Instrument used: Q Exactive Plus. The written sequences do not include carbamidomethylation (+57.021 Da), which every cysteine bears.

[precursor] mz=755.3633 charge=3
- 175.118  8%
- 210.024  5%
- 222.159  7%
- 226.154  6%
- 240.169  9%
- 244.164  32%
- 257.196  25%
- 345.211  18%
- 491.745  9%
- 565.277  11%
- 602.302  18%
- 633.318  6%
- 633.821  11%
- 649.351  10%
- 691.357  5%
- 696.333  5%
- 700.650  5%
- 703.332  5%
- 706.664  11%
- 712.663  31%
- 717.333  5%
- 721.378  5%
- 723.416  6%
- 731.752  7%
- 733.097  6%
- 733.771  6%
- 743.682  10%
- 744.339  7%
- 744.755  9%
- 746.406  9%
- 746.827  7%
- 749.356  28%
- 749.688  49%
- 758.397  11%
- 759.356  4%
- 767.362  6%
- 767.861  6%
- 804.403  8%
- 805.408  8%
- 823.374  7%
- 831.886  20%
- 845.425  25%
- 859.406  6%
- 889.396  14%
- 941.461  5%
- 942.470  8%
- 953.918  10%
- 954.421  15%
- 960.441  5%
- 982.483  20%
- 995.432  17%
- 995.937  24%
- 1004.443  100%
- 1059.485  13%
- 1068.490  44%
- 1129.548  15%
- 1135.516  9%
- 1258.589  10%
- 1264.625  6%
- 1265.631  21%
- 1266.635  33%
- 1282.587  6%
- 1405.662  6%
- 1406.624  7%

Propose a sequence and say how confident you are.
KKTEDEQFEFHSRPCPTK - 0.99

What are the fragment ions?
1004.44: y16²⁺ | 749.69: prec-NH3³⁺ | 1068.49: y17²⁺ | 712.66: y17³⁺ | 749.36: prec-H2O³⁺ | 845.43: y7 | 257.20: b2 | 995.94: y16-NH3²⁺ | 982.48: y8 | 831.89: b13²⁺ | 345.21: y3 | 602.30: b5 | 995.43: y16-H2O²⁺ | 1129.55: y9 | 954.42: y15²⁺ M+1 | 889.40: y14²⁺ | 1059.49: b17²⁺ | 565.28: y9²⁺ | 758.40: y6 | 1258.59: y10 | 953.92: y15²⁺ | 491.75: y8²⁺ | 240.17: b2-NH3 | 1135.52: b9 | 823.37: b13-NH3²⁺ | 859.41: b7 | 1282.59: b10 | 767.86: y12²⁺ M+1 | 767.36: y12²⁺ | 1405.66: y11 | 703.33: y11²⁺ | 960.44: b15²⁺